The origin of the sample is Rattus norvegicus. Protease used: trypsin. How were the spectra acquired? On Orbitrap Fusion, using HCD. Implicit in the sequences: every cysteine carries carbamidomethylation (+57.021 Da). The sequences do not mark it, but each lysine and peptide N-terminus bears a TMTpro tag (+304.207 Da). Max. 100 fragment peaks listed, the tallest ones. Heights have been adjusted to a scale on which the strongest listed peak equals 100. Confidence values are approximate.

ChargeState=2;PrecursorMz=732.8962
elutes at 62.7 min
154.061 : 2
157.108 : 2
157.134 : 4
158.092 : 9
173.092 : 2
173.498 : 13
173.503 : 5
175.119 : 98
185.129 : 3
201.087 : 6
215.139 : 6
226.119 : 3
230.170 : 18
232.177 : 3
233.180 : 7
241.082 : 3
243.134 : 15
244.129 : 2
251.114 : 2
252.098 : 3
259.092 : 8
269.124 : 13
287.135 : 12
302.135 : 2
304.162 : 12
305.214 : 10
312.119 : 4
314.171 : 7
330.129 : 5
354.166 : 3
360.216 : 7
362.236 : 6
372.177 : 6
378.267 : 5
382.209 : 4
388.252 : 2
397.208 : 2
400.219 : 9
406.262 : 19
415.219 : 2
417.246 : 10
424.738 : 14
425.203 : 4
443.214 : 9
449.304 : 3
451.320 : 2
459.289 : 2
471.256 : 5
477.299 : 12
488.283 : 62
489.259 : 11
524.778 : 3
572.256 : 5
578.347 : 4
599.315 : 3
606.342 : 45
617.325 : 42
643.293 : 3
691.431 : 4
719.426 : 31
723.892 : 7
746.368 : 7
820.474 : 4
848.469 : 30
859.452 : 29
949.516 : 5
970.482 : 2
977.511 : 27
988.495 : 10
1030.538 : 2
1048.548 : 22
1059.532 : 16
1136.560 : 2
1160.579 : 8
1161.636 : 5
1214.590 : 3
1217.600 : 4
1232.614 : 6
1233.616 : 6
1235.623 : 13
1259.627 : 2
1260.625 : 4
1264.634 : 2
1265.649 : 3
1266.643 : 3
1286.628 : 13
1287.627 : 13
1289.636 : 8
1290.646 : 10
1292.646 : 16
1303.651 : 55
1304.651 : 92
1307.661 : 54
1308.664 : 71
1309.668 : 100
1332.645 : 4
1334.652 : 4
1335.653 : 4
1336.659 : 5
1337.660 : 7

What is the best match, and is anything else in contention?
TAELEEALER
Probability: 99%

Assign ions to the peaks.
{"y1-H2O": 157.108, "internal AL-CO": 157.134, "y1-NH3": 158.092, "internal AE-CO": 173.092, "y1": 175.119, "internal AL": 185.129, "internal AE": 201.087, "internal EL-CO": 215.139, "internal EE-H2O": 241.082, "internal EL": 243.134, "internal EE": 259.092, "y2-NH3": 287.135, "y2": 304.162, "tag ion": 305.214, "internal EEA-H2O": 312.119, "internal AEL": 314.171, "internal EEA": 330.129, "internal ELE-H2O": 354.166, "internal ELE": 372.177, "a1": 378.267, "y3-NH3": 400.219, "b1": 406.262, "y3": 417.246, "internal AELE": 443.214, "a2": 449.304, "b2-H2O": 459.289, "y4-NH3": 471.256, "b2": 477.299, "y4": 488.283, "a3": 578.347, "y5-H2O": 599.315, "b3": 606.342, "y5": 617.325, "a4": 691.431, "b4": 719.426, "precursor-H2O 2+": 723.892, "y6": 746.368, "a5": 820.474, "b5": 848.469, "y7": 859.452, "a6": 949.516, "y8-H2O": 970.482, "b6": 977.511, "y8": 988.495, "b7-H2O": 1030.538, "b7": 1048.548, "y9": 1059.532, "b8": 1161.636}

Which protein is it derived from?
Liprin-alpha-3 (Ppfia3, Q91Z79), residues 235 to 244; the same sequence is also encoded elsewhere (other genes: 1).

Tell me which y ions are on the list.
y1, y2, y3, y4, y5, y6, y7, y8 and y9.